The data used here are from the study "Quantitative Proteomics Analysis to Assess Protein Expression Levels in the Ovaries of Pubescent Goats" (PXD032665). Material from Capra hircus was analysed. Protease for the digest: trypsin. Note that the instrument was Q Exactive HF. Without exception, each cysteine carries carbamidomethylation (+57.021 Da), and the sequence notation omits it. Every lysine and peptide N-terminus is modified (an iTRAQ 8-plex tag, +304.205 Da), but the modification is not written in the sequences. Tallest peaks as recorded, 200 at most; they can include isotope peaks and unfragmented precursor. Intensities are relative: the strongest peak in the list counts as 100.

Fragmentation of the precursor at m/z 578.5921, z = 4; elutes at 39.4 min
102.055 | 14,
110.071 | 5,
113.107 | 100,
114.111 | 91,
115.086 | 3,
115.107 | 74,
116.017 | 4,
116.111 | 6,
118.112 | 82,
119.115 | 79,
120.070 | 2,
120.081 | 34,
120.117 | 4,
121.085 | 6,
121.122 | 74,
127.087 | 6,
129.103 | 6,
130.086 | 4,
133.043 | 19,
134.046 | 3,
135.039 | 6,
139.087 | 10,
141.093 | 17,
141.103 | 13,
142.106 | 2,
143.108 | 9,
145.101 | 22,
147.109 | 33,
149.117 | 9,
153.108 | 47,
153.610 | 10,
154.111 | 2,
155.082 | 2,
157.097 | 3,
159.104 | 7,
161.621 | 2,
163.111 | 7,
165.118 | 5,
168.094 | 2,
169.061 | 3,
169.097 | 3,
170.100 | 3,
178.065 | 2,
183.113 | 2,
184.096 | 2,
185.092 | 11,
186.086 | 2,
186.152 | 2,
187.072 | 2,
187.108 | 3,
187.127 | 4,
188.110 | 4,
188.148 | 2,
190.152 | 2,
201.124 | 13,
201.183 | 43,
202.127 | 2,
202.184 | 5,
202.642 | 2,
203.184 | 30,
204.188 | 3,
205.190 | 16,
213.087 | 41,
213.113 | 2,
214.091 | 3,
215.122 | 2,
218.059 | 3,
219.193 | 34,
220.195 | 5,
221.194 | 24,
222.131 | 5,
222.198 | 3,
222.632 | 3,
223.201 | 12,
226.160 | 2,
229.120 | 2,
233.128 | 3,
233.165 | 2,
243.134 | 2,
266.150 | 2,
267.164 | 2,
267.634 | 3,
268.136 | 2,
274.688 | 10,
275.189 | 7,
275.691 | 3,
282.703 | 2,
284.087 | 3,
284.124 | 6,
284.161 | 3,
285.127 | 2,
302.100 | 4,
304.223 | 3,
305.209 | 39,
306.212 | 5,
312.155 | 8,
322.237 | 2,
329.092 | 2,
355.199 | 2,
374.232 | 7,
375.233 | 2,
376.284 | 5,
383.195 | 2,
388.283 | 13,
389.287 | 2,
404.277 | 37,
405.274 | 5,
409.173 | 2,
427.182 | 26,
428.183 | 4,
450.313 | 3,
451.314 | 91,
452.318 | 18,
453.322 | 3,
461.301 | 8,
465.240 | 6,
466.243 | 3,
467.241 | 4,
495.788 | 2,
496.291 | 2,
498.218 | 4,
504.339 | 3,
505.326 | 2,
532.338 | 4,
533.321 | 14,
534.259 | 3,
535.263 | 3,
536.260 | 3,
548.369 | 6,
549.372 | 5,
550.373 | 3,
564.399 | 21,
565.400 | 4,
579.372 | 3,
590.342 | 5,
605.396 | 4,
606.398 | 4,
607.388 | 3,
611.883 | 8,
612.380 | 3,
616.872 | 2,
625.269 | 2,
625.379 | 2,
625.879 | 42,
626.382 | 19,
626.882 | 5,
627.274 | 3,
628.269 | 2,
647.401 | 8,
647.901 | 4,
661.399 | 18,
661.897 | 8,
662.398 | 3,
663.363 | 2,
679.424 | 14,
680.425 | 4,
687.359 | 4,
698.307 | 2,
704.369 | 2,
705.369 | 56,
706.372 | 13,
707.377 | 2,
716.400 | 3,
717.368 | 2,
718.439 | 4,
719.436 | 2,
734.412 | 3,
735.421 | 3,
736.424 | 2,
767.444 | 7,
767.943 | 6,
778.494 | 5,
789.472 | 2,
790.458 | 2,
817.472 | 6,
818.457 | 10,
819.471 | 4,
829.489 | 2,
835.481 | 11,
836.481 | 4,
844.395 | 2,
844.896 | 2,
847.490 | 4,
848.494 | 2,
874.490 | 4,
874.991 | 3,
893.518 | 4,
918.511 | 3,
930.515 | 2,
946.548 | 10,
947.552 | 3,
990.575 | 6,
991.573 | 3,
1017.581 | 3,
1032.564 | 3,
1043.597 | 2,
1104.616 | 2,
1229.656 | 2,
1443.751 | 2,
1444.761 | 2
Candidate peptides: {"VEGDLKAPDVDIK": "99%"}
Modified residues: only the fixed ones
Error: -7.3 ppm
Share of listed intensity explained: 55%
Bonds covered: 12 of 12
Assignments: 113.107 reporter ion, 451.314 y(1), 114.111 reporter ion, 118.112 reporter ion, 119.115 reporter ion, 121.122 reporter ion, 115.107 reporter ion, 705.369 b(4), 625.879 b(6)^2, 305.209 cleaved tag, 404.277 b(1), 427.182 int. PDVD, 564.399 y(2), 626.382 b(6)^2 isotope, 661.399 b(7)^2, 452.318 y(1) isotope, 679.424 y(3), 533.321 b(2), 102.055 imm. E, 706.372 b(4) isotope, 818.457 b(5), 661.897 b(7)^2 isotope, 312.155 int. PDV, 767.444 b(9)^2, 990.575 y(6), 767.943 b(9)^2 isotope, 284.124 int. APD, 116.111 reporter ion, 778.494 y(4), 590.342 b(3), 376.284 a(1), 626.882 b(6)^2 2nd isotope, 306.212 cleaved tag isotope, 302.100 int. EGD, 893.518 y(5), 565.400 y(2) isotope, 687.359 b(4)-H2O, 428.183 int. PDVD isotope, 120.117 reporter ion, 718.439 int. GDLK, 874.490 b(11)^2, 680.425 y(3) isotope, 874.991 b(11)^2 isotope, 284.087 int. EGD-H2O, 453.322 y(1) 2nd isotope, 991.573 y(6) isotope, 662.398 b(7)^2 2nd isotope, 505.326 a(2), 616.872 b(6)-H2O^2, 495.788 y(6)^2, 282.703 y(2)^2, 707.377 b(4) 2nd isotope, 790.458 a(5), 496.291 y(6)^2 isotope, 1043.597 y(7)-H2O, 226.160 y(1)^2, 285.127 int. APD isotope, 719.436 int. GDLK isotope